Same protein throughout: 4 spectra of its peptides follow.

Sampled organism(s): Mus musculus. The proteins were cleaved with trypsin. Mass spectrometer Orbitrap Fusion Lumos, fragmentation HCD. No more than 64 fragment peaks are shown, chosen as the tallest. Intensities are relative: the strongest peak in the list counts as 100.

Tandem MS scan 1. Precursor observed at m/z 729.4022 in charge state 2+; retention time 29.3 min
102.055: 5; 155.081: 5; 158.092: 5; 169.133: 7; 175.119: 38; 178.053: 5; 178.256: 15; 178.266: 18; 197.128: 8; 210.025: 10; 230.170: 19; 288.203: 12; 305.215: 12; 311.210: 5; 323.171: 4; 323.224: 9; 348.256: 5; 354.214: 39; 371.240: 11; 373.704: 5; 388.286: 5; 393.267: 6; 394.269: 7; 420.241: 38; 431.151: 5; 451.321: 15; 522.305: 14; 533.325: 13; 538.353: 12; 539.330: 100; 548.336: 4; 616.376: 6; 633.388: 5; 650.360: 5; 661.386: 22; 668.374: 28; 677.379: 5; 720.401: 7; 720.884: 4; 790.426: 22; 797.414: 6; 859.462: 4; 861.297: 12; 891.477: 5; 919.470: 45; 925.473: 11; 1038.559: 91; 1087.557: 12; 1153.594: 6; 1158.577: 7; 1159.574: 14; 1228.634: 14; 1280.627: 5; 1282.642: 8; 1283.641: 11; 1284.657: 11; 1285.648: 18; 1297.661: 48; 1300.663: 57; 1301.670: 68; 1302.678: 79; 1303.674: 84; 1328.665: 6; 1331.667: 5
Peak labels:
  175.119 y1
  371.240 y3
  539.330 y5
  668.374 y6
  797.414 y7
  925.473 y8
  1038.559 y9
  420.241 b1
  533.325 b2
  661.386 b3
  790.426 b4
  919.470 b5
  1087.557 b7
  158.092 y1-NH3
  354.214 y3-NH3
  522.305 y5-NH3
  650.360 y6-H2O
  633.388 a3
  891.477 a5
  720.401 precursor-H2O²⁺
  720.884 precursor-NH3²⁺
  169.133 internal PV-CO
  197.128 internal PV
  102.055 immonium E
  305.215 whole tag
Possible sequences: {"[TMTpro]-DLQEEPAPVR": "secure"}

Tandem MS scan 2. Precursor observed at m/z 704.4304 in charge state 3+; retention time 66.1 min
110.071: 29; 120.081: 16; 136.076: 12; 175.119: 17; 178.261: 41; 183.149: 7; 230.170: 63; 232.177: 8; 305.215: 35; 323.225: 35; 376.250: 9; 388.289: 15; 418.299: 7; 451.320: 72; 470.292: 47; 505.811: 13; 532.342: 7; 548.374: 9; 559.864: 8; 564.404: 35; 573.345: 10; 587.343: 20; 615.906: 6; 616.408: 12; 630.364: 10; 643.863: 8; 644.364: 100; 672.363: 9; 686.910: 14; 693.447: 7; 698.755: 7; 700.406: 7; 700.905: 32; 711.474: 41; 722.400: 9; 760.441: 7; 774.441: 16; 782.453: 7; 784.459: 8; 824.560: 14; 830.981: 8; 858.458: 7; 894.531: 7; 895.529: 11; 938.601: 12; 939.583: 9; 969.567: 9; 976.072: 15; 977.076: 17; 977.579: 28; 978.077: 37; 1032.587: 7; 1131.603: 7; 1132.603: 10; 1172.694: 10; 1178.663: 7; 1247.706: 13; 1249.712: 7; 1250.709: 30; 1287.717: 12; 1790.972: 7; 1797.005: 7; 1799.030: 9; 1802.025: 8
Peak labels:
  451.320 y1
  564.404 y2
  711.474 y3
  938.601 y5
  1172.694 y7
  939.583 b3
  470.292 b3²⁺
  505.811 b4²⁺
  587.343 b5²⁺
  1287.717 b6
  644.364 b6²⁺
  700.905 b7²⁺
  774.441 b8²⁺
  830.981 b9²⁺
  698.755 precursor-NH3³⁺
  120.081 immonium F
  136.076 immonium Y
  305.215 whole tag
Possible sequences: {"[TMTpro]-SK[TMTpro]DAYNIFLK[TMTpro]": "secure"}

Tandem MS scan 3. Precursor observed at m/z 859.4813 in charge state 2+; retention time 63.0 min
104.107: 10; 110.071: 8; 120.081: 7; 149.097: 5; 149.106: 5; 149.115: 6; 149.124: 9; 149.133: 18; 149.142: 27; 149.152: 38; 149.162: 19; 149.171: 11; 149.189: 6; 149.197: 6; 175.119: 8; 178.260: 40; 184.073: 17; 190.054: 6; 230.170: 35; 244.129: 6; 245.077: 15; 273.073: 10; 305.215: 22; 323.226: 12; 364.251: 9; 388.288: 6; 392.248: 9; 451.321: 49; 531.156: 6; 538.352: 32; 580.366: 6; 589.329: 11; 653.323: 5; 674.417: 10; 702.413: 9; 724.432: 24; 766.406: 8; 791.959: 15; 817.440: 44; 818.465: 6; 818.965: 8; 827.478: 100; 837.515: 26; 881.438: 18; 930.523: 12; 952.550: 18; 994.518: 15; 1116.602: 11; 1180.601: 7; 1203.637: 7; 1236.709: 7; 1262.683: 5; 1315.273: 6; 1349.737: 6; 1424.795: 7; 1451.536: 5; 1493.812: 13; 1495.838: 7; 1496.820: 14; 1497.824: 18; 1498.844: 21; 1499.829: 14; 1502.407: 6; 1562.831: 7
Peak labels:
  451.321 y1
  538.352 y2
  724.432 y3
  837.515 y4
  952.550 y5
  392.248 b1
  653.323 b3
  766.406 b4
  881.438 b5
  994.518 b6
  1180.601 b7
  589.329 b3-CH4SO
  702.413 b4-CH4SO
  817.440 b5-CH4SO
  930.523 b6-CH4SO
  1116.602 b7-CH4SO
  1203.637 b8-CH4SO
  364.251 a1
  827.478 precursor-CH4SO²⁺
  305.215 whole tag
Possible sequences: {"[TMTpro]-SM[Oxidation]NIDLWSK[TMTpro]": "secure"}

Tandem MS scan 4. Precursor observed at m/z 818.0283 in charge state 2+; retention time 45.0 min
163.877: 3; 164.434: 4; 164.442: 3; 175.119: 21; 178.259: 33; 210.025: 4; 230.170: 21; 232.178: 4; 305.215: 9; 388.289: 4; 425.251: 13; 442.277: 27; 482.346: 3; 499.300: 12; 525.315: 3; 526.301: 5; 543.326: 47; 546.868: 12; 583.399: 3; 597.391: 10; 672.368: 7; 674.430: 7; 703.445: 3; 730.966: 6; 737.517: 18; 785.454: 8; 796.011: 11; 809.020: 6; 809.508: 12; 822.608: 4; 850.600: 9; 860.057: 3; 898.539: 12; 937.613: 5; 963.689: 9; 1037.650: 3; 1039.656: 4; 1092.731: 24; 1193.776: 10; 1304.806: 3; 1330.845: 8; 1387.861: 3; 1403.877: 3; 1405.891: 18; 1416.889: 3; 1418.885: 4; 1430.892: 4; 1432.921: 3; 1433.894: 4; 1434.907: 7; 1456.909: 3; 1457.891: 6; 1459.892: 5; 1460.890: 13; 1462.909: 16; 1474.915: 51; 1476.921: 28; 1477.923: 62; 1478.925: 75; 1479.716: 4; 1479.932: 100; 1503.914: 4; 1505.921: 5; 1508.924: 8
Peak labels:
  175.119 y1
  442.277 y4
  543.326 y5
  672.368 y6
  785.454 y7
  898.539 y8
  737.517 b1
  850.600 b2
  963.689 b3
  1092.731 b4
  546.868 b4²⁺
  1193.776 b5
  597.391 b5²⁺
  674.430 b7²⁺
  730.966 b8²⁺
  425.251 y4-NH3
  525.315 y5-H2O
  526.301 y5-NH3
  822.608 a2
  809.020 precursor-H2O²⁺
  809.508 precursor-NH3²⁺
  305.215 whole tag
Possible sequences: {"[TMTpro]-K[TMTpro]IIETPGIR": "secure"}

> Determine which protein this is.
Leucine-rich PPR motif-containing protein, mitochondrial (Lrpprc, Q6PB66).

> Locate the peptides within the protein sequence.
DLQEEPAPVR (67-76), SMNIDLWSK (550-558), KIIETPGIR (908-916), SKDAYNIFLK (1047-1056).

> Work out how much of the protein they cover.
They cover 38 of 1392 residues (3%).